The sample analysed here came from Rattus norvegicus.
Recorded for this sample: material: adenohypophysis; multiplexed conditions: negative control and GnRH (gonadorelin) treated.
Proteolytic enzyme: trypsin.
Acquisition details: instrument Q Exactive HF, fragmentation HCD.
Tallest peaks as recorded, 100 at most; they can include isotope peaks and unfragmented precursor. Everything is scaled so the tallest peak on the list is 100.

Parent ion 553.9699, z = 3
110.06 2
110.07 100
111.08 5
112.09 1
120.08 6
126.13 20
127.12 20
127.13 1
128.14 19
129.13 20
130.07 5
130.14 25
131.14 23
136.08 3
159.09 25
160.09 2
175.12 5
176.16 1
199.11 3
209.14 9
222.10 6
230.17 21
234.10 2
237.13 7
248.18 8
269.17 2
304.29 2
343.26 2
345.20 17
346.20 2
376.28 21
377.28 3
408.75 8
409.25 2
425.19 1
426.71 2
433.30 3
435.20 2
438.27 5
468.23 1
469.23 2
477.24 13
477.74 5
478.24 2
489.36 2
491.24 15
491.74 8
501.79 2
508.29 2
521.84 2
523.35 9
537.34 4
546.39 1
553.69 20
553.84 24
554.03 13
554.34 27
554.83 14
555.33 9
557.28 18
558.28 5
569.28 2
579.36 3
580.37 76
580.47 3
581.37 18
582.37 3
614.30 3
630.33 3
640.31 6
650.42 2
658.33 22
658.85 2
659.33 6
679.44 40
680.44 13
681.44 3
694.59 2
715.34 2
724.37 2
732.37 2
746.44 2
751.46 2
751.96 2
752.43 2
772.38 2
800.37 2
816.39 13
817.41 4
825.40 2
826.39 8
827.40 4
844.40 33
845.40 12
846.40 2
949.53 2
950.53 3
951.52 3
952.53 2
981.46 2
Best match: (+229.16)-DPDTWHVGFK(+229.16) (near certain)
Modifications: a TMT 6/10/11-plex tag on the N-terminus and a TMT 6/10/11-plex tag on K10 | Precursor error: +3.4 ppm | Cleavages seen: 8 of 9 | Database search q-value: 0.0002 | Precursor neutral mass: 1658.888 Da | Order not shown by the fragments: P2-D3
Labelled peaks:
110.07: imm. H
111.08: imm. H isotope
120.08: imm. F
126.13: reporter
127.12: reporter
127.13: reporter
128.14: reporter
129.13: reporter
130.14: reporter
131.14: reporter
159.09: imm. W
160.09: imm. W isotope
209.14: int HV-CO
230.17: intact tag
237.13: int HV
345.20: b1
346.20: b1 isotope
376.28: y1
377.28: y1 isotope
408.75: y5^2
409.25: y5^2 isotope
425.19: int TWH
491.24: b6^2
491.74: b6^2 isotope
501.79: y6^2
523.35: y2
557.28: b3
558.28: b3 isotope
569.28: b8^2
580.37: y3
581.37: y3 isotope
582.37: y3 2nd isotope
630.33: a4
640.31: b4-H2O
658.33: b4
659.33: b4 isotope
679.44: y4
680.44: y4 isotope
681.44: y4 2nd isotope
826.39: b5-H2O
827.40: b5-H2O isotope
844.40: b5
845.40: b5 isotope
846.40: b5 2nd isotope
981.46: b6